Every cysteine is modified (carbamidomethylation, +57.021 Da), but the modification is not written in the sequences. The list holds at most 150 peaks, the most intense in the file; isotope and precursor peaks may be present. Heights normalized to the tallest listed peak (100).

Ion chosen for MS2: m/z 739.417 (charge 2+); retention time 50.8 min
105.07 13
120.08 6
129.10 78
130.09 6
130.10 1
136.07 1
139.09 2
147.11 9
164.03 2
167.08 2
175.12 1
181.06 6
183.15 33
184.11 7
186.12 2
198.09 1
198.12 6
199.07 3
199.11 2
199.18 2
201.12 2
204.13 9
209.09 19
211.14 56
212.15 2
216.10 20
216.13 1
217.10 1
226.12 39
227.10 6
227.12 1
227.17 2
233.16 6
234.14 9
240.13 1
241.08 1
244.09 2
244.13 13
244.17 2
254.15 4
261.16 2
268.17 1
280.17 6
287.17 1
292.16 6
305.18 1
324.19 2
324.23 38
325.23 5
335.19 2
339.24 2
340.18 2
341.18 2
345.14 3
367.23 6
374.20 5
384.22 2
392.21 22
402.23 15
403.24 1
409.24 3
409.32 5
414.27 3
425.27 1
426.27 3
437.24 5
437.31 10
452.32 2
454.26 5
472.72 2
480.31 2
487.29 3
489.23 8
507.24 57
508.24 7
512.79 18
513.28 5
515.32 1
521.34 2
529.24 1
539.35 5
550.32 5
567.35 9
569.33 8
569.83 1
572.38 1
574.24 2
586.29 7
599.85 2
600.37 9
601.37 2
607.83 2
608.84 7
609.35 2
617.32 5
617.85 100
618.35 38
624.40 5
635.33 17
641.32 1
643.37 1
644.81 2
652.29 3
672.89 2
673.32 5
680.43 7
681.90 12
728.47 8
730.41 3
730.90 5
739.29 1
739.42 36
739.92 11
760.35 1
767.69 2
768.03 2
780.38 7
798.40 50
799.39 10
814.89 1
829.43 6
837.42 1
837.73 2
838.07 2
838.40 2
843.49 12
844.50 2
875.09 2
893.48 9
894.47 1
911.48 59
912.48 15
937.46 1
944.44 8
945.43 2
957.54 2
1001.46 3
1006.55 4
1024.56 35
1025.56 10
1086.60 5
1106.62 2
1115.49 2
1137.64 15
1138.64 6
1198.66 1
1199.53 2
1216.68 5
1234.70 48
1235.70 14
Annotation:
  147.11 y1
  234.14 y2
  335.19 y3
  392.21 y4
  507.24 y5
  635.33 y6
  798.40 y7
  911.48 y8
  1024.56 y9
  512.79 y9^2
  1137.64 y10
  569.33 y10^2
  1234.70 y11
  617.85 y11^2
  681.90 y12^2
  244.13 b2
  341.18 b3
  454.26 b4
  567.35 b5
  680.43 b6
  843.49 b7
  129.10 y1-18
  130.09 y1-17
  374.20 y4-18
  489.23 y5-18
  617.32 y6-18
  780.38 y7-18
  893.48 y8-18
  1006.55 y9-18
  608.84 y11-18^2
  672.89 y12-18^2
  226.12 b2-18
  227.10 b2-17
  437.24 b4-17
  550.32 b5-17
  216.13 a2
  426.27 a4
  539.35 a5
  730.41 prec-18^2
  730.90 prec-17^2
  739.42 prec^2
  183.15 int. PL-28
  199.18 int. LI-28
  211.14 int. PL
  227.17 int. LI
  292.16 int. YK
  324.23 int. PLI
  339.24 int. KPL
  437.31 int. PLII
  452.32 int. KPLI
  600.37 int. PLIIY
  728.47 int. PLIIYK
  136.07 immonium Y
  130.10 y1-18+i
  212.15 int. PL+i
  227.12 b2-18+i
  325.23 int. PLI+i
  508.24 y5+i
  513.28 y9^2+i
  569.83 y10^2+i
  601.37 int. PLIIY+i
  609.35 y11-18^2+i
  618.35 y11^2+i
  739.92 prec^2+i
  799.39 y7+i
  844.50 b7+i
  912.48 y8+i
  1025.56 y9+i
  1138.64 y10+i
  1235.70 y11+i
Best hit: DKPLIIYKN[Deamidated]GTSK (almost certain)
Elemental formula: C67H112N16O21
Explained intensity: 79%
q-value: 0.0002
Source protein: Scinderin (Scin, Q60604)
Position in protein: 488-500
Neutral mass: 1476.819 Da
Order not shown by the fragments: none

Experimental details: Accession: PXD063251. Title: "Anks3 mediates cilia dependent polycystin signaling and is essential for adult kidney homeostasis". The biological material was derived from Mus musculus. Experimental condition: strain: Pkd1 flox/flox; Pax8rtTA; TetOCre; material: primary kidney cell culture; extract: anti-Anks3 immunoprecipitate, 75 kDa gel band. Proteins were cut into peptides with trypsin. Instrument of acquisition: Q Exactive Plus.